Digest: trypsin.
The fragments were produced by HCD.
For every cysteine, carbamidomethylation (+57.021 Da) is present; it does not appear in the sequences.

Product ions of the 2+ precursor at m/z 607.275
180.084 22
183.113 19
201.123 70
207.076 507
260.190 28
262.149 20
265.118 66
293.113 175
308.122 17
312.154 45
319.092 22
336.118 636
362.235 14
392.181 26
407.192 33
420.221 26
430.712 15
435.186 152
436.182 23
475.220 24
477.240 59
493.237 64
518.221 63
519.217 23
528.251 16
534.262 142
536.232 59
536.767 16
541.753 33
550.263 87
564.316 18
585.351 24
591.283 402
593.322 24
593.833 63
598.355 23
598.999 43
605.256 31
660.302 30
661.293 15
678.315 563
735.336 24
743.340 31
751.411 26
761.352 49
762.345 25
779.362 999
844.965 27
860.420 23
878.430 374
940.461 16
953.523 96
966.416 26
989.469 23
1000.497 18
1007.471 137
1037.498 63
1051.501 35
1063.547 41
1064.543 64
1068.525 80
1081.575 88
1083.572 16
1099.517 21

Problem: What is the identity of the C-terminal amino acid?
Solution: Arginine, R.

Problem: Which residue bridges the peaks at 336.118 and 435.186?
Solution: The spacing comes out at 99.068. That corresponds to valine (V), residue mass 99.068.

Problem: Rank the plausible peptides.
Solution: [Carbamyl]-YEVTSGGGGTSR, 99%

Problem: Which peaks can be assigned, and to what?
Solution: 779.362 y9; 336.118 b2; 678.315 y8; 207.076 b1; 591.283 y7; 878.430 y10; 435.186 b3; 534.262 y6; 1007.471 y11; 201.123 internal VT; 518.221 b4-H2O; 477.240 y5; 536.232 b4; 761.352 y9-H2O; 407.192 a3; 605.256 b5-H2O; 660.302 y8-H2O; 420.221 y4; 989.469 y11-H2O; 860.420 y10-H2O; 262.149 y2; 183.113 internal VT-H2O; 308.122 a2; 430.712 y10-H2O^2; 661.293 y8-NH3

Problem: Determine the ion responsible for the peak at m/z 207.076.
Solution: The peak at m/z 207.076 is b1: the first residue (Y), charge 1+.

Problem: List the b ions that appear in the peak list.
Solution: b1, b2, b3 and b4.